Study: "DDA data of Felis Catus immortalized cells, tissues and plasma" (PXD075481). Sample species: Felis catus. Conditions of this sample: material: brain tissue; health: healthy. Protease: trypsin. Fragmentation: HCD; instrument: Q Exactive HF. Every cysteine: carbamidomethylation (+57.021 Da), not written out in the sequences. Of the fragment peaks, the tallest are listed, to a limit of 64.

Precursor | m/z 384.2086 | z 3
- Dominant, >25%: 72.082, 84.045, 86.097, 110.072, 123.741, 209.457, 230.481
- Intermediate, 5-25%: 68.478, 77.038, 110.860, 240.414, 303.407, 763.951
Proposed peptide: RFVQWQSSI (60%)
Measured neutral mass: 1149.604 Da
Fragment assignments:
  72.082 V immonium
  84.045 Q-NH3 immonium
  86.097 L/I immonium